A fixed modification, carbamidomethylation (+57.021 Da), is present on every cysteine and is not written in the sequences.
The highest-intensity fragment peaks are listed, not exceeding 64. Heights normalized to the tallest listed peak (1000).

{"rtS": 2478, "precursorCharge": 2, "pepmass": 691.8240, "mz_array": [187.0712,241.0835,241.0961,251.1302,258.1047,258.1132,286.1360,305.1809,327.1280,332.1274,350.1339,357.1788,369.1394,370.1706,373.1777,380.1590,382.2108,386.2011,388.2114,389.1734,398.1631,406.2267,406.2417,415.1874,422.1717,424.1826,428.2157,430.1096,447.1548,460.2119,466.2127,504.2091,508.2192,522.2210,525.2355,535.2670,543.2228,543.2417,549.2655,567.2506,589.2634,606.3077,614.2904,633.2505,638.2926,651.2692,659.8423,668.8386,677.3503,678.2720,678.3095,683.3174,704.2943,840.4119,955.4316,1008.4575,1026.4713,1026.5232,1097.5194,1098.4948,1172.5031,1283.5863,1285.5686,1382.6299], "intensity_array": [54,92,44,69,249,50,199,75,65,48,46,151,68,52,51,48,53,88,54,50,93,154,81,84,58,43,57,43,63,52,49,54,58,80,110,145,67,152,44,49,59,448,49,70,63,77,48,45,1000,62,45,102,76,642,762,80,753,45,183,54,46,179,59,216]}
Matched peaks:
305.1809,y3
406.2267,y4
535.2670,y5
606.3077,y6
677.3503,y7
840.4119,y8
955.4316,y9
1026.4713,y10
1097.5194,y11
549.2655,y11++
1283.5863,y13
286.1360,b3
357.1788,b4
428.2157,b5
543.2417,b6
388.2114,y4-H2O
1008.4575,y10-H2O
525.2355,b6-H2O
683.3174,p-NH3++
187.0712,GE internal
350.1339,ADY internal
Plausible peptides:
1. VGEAADYAAETASK 99%
Modified residues: none
Formula: C58H91N15O24
Calculated monoisotopic mass: 1381.6361 Da
Error: -1.9 ppm
Explained intensity: 65%
Organism: Schizosaccharomyces pombe
Measured neutral mass: 1381.633 Da
Order taken from the database: G2-E3, A12-K14

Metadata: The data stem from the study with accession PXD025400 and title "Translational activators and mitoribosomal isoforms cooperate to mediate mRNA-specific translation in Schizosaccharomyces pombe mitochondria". Biological source: Schizosaccharomyces pombe 927. Experimental condition: material: mitochondria; extract: anti-cMyc immunoprecipitate. Digested with trypsin. The spectra were recorded on timsTOF Pro.